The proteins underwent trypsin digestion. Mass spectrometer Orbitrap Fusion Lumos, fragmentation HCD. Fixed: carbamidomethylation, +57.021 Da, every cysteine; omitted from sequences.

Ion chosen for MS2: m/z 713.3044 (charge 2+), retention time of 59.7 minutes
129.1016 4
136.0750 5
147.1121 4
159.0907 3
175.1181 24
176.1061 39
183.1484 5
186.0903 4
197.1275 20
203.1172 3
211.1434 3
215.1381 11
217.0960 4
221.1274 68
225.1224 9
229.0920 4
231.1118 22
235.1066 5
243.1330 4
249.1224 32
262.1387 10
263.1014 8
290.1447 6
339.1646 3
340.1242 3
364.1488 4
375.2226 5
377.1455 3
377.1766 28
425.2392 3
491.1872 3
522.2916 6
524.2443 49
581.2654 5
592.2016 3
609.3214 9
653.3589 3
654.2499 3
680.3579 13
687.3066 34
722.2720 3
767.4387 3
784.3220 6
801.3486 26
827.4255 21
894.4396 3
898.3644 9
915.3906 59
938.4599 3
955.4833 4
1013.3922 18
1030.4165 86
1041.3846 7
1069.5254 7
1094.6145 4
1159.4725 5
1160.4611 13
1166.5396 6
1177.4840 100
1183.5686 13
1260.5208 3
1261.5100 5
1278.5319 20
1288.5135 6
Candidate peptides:
1) FTFDNNYFSDR - 0.99
Modifications: none; Precursor mass error: -3.8 ppm; Share of listed intensity explained: 72%; Cleavages seen: 10 of 10
Annotated peaks: 175.1181 -> y1 +R, 290.1447 -> y2 +D, 377.1766 -> y3 +S, 524.2443 -> y4 +F, 687.3066 -> y5 +Y, 801.3486 -> y6 +N, 915.3906 -> y7 +N, 1030.4165 -> y8 +D, 1177.4840 -> y9 +F, 1278.5319 -> y10 +T, 249.1224 -> b2 +FT, 784.3220 -> y6-NH3, 898.3644 -> y7-NH3, 1013.3922 -> y8-NH3, 1159.4725 -> y9-H2O, 1160.4611 -> y9-NH3, 1260.5208 -> y10-H2O, 1261.5100 -> y10-NH3, 231.1118 -> b2-H2O, 722.2720 -> b6-NH3, 221.1274 -> a2, 217.0960 -> FS-H2O internal, 229.0920 -> NN internal, 235.1066 -> FS internal, 263.1014 -> FD internal, 364.1488 -> TFD internal, 377.1455 -> FDN internal, 491.1872 -> FDNN internal, 136.0750 -> imm(Y)